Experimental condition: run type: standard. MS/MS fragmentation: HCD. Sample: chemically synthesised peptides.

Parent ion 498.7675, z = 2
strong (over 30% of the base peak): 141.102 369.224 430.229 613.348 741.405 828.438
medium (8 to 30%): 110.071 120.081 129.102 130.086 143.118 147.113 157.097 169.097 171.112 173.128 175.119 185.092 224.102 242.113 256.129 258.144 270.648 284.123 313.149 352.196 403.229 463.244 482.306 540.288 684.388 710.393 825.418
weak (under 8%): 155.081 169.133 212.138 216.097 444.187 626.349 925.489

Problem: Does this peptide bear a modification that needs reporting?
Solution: No, none to report.

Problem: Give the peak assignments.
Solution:
175.119	y1+
369.224	y3+
482.306	y4+
613.348	y5+
684.388	y6+
741.405	y7+
828.438	y8+
925.489	y9+
463.244	y9++
169.097	b2+
256.129	b3+
313.149	b4+
352.196	y3-NH3+
141.102	a2+
157.097	int. PS-CO
185.092	int. PS
216.097	int. SGA
224.102	int. PSG-H2O
242.113	int. PSG
444.187	int. PSGAM

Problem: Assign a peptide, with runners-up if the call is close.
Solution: APSGAMLPPR (confident)

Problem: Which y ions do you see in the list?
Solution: y1, y3, y4, y5, y6, y7, y8 and y9.

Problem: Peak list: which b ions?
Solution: b2, b3 and b4.

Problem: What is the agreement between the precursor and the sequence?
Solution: Theoretical m/z = 498.7684, thus error = -1.8 ppm.